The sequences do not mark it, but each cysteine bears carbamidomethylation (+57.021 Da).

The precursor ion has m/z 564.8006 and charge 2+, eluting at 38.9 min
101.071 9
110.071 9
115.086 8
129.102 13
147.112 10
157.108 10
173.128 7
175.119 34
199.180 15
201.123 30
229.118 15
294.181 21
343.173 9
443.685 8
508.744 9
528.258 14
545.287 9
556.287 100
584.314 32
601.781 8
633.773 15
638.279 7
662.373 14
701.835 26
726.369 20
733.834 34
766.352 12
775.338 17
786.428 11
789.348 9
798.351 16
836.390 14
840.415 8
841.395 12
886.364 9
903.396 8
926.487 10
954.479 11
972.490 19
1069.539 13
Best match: RGEIQPCIR
How sure: very high
PTMs: only the fixed ones
Formula: C46H81N17O14S
Calculated mass: 1127.5870 Da
Precursor error: -0.3 ppm
Matched intensity: 43%
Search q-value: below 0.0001
Measured neutral mass: 1127.587 Da
Explained peaks:
175.119  y1
545.287  y4
786.428  y6
972.490  y8
343.173  b3
584.314  b5
841.395  b7
954.479  b8
157.108  y1-H2O
528.258  y4-NH3
926.487  a8
556.287  parent-NH3²⁺
101.071  immonium Q
Probably co-isolated: LLQHNDDFK (2+), giving y1 147.112, y2 294.181, y5 638.279, y6 775.338, b7 836.390, y7 903.396

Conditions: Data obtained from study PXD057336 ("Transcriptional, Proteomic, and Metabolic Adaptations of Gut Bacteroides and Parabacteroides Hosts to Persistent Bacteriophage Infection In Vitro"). Proteolytic enzyme: trypsin. The peptide ions were fragmented by HCD; the mass spectrometer was Orbitrap Exploris 480.